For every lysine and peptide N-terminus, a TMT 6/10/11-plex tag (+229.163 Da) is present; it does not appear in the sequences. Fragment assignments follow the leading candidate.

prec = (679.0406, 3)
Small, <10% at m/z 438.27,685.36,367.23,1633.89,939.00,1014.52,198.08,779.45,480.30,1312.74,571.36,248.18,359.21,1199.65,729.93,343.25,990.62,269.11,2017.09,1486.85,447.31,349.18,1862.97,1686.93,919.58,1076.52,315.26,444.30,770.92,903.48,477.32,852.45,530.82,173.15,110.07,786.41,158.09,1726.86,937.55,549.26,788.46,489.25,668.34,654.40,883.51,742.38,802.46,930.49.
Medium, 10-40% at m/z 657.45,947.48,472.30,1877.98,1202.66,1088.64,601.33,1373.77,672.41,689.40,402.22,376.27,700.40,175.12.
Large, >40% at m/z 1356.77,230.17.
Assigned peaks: y(1) = 175.12; y(3) = 349.18; y(5) = 549.26; y(9) = 947.48; y(10) = 1076.52; y(13) = 1633.89; b(2) = 402.22; b(3) = 489.25; b(5)++ = 480.30; b(6) = 1088.64; b(9) = 1373.77; b(10) = 1486.85; b(11)++ = 779.45; b(12) = 1686.93; y(1)-NH3 = 158.09; intact tag = 230.17
Best match: GDSLKEPTSIAESSR
Certainty: high, 99%
Modified residues: only the fixed ones
Formula: C80[13C]8H149N21[15N]2O31
Mass error: +0.0 ppm
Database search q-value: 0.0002
Neutral mass: 2034.100 Da

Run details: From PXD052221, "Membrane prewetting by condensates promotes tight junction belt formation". Derived from Canis lupus familiaris. Experimental condition: strain: MDCK-II. Proteolytic enzyme: trypsin. Instrument for these spectra: Orbitrap Fusion Lumos.